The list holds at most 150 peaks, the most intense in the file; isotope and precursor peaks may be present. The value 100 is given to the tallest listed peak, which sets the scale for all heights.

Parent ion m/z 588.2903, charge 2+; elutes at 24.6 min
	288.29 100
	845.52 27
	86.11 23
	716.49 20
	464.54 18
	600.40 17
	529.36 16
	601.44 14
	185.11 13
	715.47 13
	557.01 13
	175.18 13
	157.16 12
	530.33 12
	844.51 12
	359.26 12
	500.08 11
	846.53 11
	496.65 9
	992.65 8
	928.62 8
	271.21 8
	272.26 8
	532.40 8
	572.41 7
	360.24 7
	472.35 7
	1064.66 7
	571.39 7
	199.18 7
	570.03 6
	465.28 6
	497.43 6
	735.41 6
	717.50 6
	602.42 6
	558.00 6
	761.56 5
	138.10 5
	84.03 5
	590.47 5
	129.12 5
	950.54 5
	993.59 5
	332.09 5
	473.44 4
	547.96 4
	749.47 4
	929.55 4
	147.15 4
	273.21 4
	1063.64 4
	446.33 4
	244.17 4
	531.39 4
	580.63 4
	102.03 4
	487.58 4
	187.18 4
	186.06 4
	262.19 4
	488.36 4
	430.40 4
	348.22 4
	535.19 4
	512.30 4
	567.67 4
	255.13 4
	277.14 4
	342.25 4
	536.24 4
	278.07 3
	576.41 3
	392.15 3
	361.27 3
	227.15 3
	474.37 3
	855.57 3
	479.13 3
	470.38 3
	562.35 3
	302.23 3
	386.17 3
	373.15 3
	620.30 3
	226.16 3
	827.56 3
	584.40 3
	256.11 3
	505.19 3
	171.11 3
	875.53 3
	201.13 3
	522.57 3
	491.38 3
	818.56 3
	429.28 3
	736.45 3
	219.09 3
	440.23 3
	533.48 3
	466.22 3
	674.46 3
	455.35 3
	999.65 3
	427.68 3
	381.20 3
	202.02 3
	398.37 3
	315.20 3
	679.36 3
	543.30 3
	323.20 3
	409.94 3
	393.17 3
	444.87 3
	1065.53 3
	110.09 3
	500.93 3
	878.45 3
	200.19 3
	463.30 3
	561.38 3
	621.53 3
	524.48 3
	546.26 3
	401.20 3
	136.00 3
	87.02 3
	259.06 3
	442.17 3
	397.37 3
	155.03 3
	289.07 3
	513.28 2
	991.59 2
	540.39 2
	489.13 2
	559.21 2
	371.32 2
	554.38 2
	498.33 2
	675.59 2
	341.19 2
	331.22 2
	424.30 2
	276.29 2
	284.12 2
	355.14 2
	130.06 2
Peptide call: LAM[Oxidation]EDAGLSPR (very high, 99%)
Formula: C48H82N14O18S | Intensity explained: 15% | Bond coverage: 9 of 10 | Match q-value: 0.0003 | Taxon: Toxoplasma gondii | Observed mass: 1174.566 Da | Order not fixed by the main ion series: L1-A2
Peak annotations:
y1 +R	175.18
y2 +P	272.26
y3 +S	359.26
y4 +L	472.35
y5 +G	529.36
y6 +A	600.40
y7 +D	715.47
y8 +E	844.51
y9 +M[Oxidation]	991.59
b2 +LA	185.11
y3-17	342.25
y4-17	455.35
a2 or y1-18	157.16

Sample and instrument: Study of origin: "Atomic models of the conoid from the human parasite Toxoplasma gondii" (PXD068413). Sample species: Toxoplasma gondii. The enzyme used for digestion was trypsin. The mass spectrometer used for acquisition was Orbitrap Eclipse. The fragment scans are low resolution (about ±0.5 m/z).